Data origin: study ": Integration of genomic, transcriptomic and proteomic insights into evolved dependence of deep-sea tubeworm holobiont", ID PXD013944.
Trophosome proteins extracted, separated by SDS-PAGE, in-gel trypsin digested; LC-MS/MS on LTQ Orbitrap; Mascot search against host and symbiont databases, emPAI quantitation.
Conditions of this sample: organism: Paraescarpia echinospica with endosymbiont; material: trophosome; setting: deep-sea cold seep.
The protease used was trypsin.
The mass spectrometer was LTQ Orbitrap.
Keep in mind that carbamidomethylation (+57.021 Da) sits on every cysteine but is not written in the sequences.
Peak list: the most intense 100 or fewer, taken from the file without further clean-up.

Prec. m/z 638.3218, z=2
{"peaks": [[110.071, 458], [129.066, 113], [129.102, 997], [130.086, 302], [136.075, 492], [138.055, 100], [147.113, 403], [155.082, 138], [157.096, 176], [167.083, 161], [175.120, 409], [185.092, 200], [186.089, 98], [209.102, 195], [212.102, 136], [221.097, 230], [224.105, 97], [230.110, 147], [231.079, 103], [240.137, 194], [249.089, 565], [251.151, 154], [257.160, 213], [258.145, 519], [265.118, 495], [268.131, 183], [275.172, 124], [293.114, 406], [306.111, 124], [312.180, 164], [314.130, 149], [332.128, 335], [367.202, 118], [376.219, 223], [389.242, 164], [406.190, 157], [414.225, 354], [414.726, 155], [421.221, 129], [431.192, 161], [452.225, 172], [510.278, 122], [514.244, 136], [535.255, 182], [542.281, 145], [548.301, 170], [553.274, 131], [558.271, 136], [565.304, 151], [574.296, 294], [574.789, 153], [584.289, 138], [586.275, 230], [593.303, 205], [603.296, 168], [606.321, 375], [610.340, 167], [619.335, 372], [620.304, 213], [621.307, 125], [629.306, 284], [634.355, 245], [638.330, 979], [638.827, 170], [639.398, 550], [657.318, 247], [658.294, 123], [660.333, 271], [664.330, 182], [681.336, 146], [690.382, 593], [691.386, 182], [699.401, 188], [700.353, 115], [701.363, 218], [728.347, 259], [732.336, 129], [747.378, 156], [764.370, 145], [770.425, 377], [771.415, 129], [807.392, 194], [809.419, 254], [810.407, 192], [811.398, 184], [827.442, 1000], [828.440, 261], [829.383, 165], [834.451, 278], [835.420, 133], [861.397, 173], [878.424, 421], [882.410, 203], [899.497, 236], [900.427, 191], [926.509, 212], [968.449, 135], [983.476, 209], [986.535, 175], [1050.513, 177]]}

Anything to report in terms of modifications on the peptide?
Yes. Modification list: oxidation on M1.

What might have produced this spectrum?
{"M[Oxidation]TTVHAATATQK": "confident, 99%"}

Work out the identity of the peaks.
110.07	H immonium
129.10	y(1)-H2O
130.09	y(1)-NH3
147.11	y(1)
185.09	b(2)-CH4SO
221.10	a(2)
231.08	b(2)-H2O
249.09	b(2)
257.16	y(2)-H2O
258.15	y(2)-NH3
275.17	y(2)
332.13	b(3)-H2O
376.22	y(3)
406.19	b(8)-H2O^2
414.23	y(8)^2
414.73	y(8)^2 iso1
431.19	b(4)-H2O
548.30	y(5)
558.27	a(5)
586.28	b(5)
593.30	b(6)-CH4SO
606.32	p-CH4SO^2
619.34	y(6)
629.31	p-H2O^2
690.38	y(7)
691.39	y(7) iso1
728.35	b(7)
809.42	y(8)-H2O
810.41	y(8)-NH3
827.44	y(8)
828.44	y(8) iso1
829.38	b(8)
882.41	b(9)-H2O
900.43	b(9)
926.51	y(9)
983.48	b(10)-H2O

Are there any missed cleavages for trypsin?
None were missed.

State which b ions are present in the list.
b2, b5, b7, b8 and b9.

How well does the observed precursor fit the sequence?
Calculation gives m/z 638.3217, hence an error of +0.1 ppm.